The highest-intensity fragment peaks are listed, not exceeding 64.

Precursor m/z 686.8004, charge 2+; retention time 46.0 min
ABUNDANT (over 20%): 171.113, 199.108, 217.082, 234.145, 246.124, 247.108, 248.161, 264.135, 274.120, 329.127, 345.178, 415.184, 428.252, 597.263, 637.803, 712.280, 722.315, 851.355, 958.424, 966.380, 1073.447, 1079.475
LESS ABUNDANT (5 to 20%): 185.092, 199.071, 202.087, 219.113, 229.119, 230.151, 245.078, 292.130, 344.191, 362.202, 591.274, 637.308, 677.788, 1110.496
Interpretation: TPTDFVDSM(+15.99)DTK (very strong, 99%)
Modifications: oxidation on M9; Theoretical neutral mass: 1371.5864 Da; Intensity explained: 32%
Explained peaks: 171.113 [a2], 248.161 [y2], 199.108 [b2], 345.178 [y3-H2O], 597.263 [y5], 712.280 [y6], 415.184 [b4], 1073.447 [y9], 958.424 [y8], 1110.496 [y10-CH4SO], 677.788 [precursor-H2O^2], 230.151 [y2-H2O]
Likely interfering peptide: QYLDEMNDQSK (2+), giving 234.145 [y2], 292.130 [b2], 362.202 [y3], 591.274 [y5], 722.315 [y6], 851.355 [y7], 966.380 [y8], 1079.475 [y9]

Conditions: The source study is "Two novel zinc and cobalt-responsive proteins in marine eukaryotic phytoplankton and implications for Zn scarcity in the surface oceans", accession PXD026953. Experimental condition: organism: Thalassiosira pseudonana; strain: CCMP1335; material: whole cells; treatment: cobalt added (no zinc); time: log phase; medium: EDTA-buffered trace metal seawater medium. The protease here was trypsin. The instrument in this experiment was Q Exactive.